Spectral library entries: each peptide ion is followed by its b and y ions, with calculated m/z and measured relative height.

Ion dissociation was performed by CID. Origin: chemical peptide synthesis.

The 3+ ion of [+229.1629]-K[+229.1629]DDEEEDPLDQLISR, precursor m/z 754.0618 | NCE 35
[1558.723] 2 y13 | [1443.696] 4 y12 |
[1319.637] 2 b7 | [1314.654] 1 y11 |
[1185.611] 2 y10 | [1056.568] 3 y9 |
[1043.533] 2 b14++ | [1000.017] 1 b13++ |
[943.475] 5 b12++ | [941.541] 41 y8 |
[886.933] 4 b11++ | [844.489] 1 y7 |
[822.904] 17 b10++ | [817.482] 1 b3 |
[765.390] 1 b9++ | [731.405] 3 y6 |
[722.352] 2 y12++ | [708.848] 2 b8++ |
[660.322] 100 b7++ | [616.378] 19 y5 |
[602.809] 9 b6++ | [538.287] 7 b5++ |
[488.319] 1 y4 | [473.766] 5 b4++ |
[471.274] 1 y8++ | [409.245] 25 b3++ |
[351.731] 9 b2++

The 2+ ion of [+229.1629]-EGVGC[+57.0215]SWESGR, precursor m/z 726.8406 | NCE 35
[1278.562] 16 b10 | [1221.541] 13 b9 |
[1134.509] 100 b8 | [1094.468] 81 y10 |
[1037.447] 16 y9 | [1005.466] 31 b7 |
[938.378] 64 y8 | [881.357] 10 y7 |
[819.387] 34 b6 | [732.355] 11 b5 |
[721.326] 10 y6 | [634.294] 11 y5 |
[572.324] 16 b4 | [515.303] 38 b3 |
[469.693] 1 y8++ | [448.215] 6 y4 |
[416.234] 25 b2 | [359.213] 31 b1 |
[319.172] 43 y3 | [232.140] 1 y2

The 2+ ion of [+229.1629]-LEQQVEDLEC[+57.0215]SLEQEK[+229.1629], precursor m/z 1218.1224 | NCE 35
[1963.948] 3 y14 | [1930.927] 6 b14 |
[1835.889] 4 y13 | [1802.868] 14 b13 |
[1707.831] 12 y12 | [1673.825] 4 b12 |
[1608.762] 24 y11 | [1560.741] 5 b11 |
[1479.720] 24 y10 | [1473.709] 6 b10 |
[1364.693] 66 y9 | [1313.679] 29 b9 |
[1251.609] 20 y8 | [1184.636] 20 b8 |
[1122.566] 35 y7 | [1071.552] 100 b7 |
[962.536] 17 y6 | [956.525] 26 b6 |
[875.504] 8 y5 | [827.482] 25 b5 |
[762.419] 13 y4 | [728.414] 31 b4 |
[633.377] 16 y3 | [600.355] 15 b3 |
[505.318] 8 y2 | [472.297] 15 b2 |
[376.276] 10 y1 | [343.254] 2 b1

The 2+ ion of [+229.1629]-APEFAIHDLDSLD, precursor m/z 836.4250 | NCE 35
[1425.721] 2 b11 | [1371.643] 5 y12 |
[1338.689] 3 b10 | [1223.662] 1 b9 |
[1145.547] 3 y10 | [1110.578] 7 b8 |
[998.479] 2 y9 | [995.551] 10 b7 |
[927.442] 4 y8 | [858.492] 29 b6 |
[814.358] 89 y7 | [769.906] 100 b12++ |
[745.408] 19 b5 | [713.364] 67 b11++ |
[686.325] 9 y12++ | [677.299] 34 y6 |
[674.371] 7 b4 | [669.848] 65 b10++ |
[637.799] 5 y11++ | [612.335] 21 b9++ |
[573.277] 4 y10++ | [562.272] 7 y5 |
[555.793] 25 b8++ | [527.303] 7 b3 |
[499.743] 3 y9++ | [498.279] 9 b7++ |
[464.225] 22 y8++ | [449.188] 2 y4 |
[398.260] 3 b2 | [334.161] 1 y3 |
[301.207] 9 b1